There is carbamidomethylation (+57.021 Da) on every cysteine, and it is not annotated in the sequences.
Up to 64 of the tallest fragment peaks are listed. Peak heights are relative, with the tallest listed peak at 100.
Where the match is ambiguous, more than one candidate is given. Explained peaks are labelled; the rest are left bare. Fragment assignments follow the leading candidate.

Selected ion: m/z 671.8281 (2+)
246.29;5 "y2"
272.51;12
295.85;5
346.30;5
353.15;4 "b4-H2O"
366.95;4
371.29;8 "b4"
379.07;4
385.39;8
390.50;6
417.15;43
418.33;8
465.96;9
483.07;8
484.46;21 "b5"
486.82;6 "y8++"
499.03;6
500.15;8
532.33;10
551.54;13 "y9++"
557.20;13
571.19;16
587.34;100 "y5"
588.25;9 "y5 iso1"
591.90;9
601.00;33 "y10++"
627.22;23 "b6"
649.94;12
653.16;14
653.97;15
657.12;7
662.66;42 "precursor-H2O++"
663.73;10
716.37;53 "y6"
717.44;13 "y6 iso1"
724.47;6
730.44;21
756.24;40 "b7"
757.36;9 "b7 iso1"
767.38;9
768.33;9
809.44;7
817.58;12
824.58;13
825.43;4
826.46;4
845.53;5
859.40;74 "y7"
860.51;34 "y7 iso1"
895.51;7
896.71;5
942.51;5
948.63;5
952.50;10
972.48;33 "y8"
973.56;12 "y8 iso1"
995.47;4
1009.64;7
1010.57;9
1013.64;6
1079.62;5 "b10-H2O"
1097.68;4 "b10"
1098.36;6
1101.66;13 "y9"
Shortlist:
#1 AAVELE(+14.02)EPEDAR, 85%
#2 other, 15%
Mods: methylation on E6 | Molecular formula: C56H91N15O23 | Theoretical neutral mass: 1341.6412 Da | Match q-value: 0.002 | From protein: Pre-mRNA-processing factor 6 (PRPF6, O94906) | Location: 409-420 | Stretches of unproven order: P8-D10, A11-R12

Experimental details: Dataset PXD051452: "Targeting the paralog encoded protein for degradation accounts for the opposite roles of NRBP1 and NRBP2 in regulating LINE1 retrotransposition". In terms of species, the sample is from Homo sapiens. Digestion protease: trypsin. MS2 resolution: low (0.5 m/z tolerance).